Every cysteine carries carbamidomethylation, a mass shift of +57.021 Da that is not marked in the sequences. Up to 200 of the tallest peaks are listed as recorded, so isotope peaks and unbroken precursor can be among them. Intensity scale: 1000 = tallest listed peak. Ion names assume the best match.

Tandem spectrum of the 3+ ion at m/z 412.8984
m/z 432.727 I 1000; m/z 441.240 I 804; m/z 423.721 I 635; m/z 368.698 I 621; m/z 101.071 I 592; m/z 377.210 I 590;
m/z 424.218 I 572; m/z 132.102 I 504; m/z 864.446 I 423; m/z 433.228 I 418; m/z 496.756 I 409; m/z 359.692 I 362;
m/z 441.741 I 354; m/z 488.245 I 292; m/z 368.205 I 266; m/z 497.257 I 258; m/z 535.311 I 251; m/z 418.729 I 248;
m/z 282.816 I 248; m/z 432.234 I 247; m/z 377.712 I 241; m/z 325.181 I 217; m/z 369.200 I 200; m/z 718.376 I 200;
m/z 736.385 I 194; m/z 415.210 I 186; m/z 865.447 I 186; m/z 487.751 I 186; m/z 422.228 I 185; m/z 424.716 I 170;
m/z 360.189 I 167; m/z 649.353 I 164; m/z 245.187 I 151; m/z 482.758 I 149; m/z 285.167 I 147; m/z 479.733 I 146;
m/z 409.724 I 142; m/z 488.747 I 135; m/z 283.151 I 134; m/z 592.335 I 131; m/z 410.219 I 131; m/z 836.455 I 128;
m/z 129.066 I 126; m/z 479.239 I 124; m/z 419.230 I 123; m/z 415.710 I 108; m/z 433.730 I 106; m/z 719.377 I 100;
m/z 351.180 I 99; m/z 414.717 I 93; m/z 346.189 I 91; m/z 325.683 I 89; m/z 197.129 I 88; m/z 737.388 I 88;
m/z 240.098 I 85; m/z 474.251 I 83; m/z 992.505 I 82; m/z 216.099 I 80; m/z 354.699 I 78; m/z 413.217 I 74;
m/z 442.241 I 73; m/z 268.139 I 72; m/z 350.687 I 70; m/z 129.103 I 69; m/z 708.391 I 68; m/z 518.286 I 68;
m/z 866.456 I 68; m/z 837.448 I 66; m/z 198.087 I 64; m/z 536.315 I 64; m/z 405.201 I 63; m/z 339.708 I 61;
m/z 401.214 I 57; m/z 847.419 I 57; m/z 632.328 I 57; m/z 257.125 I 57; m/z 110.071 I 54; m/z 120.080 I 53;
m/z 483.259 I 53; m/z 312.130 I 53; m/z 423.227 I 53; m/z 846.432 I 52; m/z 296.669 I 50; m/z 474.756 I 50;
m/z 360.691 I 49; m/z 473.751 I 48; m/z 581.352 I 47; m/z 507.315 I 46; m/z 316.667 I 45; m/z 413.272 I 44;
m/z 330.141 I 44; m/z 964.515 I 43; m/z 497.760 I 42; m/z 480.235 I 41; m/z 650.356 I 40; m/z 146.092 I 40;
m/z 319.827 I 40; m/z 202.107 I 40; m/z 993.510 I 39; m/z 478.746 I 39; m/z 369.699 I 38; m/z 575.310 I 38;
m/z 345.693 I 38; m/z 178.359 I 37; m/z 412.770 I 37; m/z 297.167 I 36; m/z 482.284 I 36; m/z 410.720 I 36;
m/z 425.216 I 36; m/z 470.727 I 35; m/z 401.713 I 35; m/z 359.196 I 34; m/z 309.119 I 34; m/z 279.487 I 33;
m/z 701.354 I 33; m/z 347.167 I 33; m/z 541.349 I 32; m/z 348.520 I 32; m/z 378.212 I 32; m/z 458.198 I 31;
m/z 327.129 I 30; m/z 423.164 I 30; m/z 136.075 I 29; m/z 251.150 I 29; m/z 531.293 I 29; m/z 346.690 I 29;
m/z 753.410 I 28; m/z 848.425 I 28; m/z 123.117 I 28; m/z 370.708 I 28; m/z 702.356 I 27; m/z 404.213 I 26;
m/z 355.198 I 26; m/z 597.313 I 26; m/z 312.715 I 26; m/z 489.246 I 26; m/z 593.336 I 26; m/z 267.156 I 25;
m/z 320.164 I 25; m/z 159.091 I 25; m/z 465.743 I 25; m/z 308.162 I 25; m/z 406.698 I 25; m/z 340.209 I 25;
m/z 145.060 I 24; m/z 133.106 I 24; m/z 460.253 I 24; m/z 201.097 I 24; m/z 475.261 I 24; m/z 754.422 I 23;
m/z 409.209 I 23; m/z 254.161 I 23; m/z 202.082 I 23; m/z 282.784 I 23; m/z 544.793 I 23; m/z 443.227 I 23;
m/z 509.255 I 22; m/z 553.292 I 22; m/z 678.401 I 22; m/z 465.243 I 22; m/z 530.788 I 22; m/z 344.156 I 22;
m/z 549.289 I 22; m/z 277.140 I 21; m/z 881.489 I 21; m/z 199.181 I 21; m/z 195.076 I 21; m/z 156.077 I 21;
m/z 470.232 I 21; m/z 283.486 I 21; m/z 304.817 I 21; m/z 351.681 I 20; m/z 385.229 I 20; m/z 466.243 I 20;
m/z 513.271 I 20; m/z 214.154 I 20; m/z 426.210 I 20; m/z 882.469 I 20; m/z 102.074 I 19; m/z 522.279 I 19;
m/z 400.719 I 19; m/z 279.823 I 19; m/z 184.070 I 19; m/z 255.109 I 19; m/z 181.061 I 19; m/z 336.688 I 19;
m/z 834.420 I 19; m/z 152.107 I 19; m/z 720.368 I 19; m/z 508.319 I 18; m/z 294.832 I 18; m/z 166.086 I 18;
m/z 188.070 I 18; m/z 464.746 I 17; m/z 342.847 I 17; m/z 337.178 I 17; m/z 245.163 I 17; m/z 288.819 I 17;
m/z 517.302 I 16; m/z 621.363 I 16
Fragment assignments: 132.102 y1+ +L; 245.187 y2+ +L; 285.167 b2+ +QR; 422.228 b3+ +H; 535.311 b4+ +L; 592.335 b5+ +G; 296.669 b5++; 649.353 b6+ +G; 325.181 b6++; 736.385 b7+ +S; 368.698 b7++; 864.446 b8+ +Q; 432.727 b8++; 992.505 b9+ +Q; 496.756 b9++; 267.156 b2-H2O+; 268.139 b2-NH3+; 404.213 b3-H2O+; 405.201 b3-NH3+; 517.302 b4-H2O+; 518.286 b4-NH3+; 575.310 b5-NH3+; 632.328 b6-NH3+; 316.667 b6-NH3++; 718.376 b7-H2O+; 359.692 b7-H2O++; 846.432 b8-H2O+; 847.419 b8-NH3+; 423.721 b8-H2O++; 487.751 b9-H2O++; 488.245 b9-NH3++; 101.071 a1+; 507.315 a4+; 621.363 a6+; 708.391 a7+; 836.455 a8+; 964.515 a9+; 145.060 internal-GS; 184.070 internal-GGS-H2O; 198.087 internal-SQ-H2O; 202.082 internal-GGS; 216.099 internal-SQ; 251.150 internal-HL; 257.125 internal-QQ; 330.141 internal-GGSQ; 344.156 internal-SQQ; 110.071 H immonium; 102.074 a1+ 13C; 133.106 y1+ 13C; 297.167 b5++ 13C; 325.683 b6++ 13C; 369.200 b7++ 13C; 369.699 b7++ 13C2; 423.227 b3+ 13C; 433.228 b8++ 13C; 433.730 b8++ 13C2; 488.747 b9-NH3++ 13C; 489.246 b9-NH3++ 13C2; 497.257 b9++ 13C; 497.760 b9++ 13C2; 508.319 a4+ 13C; 536.315 b4+ 13C; 593.336 b5+ 13C; 650.356 b6+ 13C; 719.377 b7-H2O+ 13C; 737.388 b7+ 13C; 848.425 b8-NH3+ 13C; 865.447 b8+ 13C; 866.456 b8+ 13C2; 993.510 b9+ 13C
Shortlist: {"QRHLGGSQQLL": "very strong"}
Elemental formula: C52H89N19O16
Calculated monoisotopic mass: 1235.6735 Da
Precursor error: -0.1 ppm
Share of listed intensity explained: 53%
Cleavages seen: 9 of 10
Protein: Semenogelin-1 (SEMG1, P04279)
Residues: 97-107
Measured neutral mass: 1235.673 Da
Specificity: one end was not made by the enzyme
Residues whose order the peaks leave open: Q1-R2

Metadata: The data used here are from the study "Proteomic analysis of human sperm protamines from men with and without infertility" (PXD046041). Sample: Homo sapiens. The sample: material: sperm; extract: acid-extracted protamines, gel bands of protamine 1 and 2. Digest: chymotrypsin. The instrument in this experiment was Orbitrap Fusion Lumos.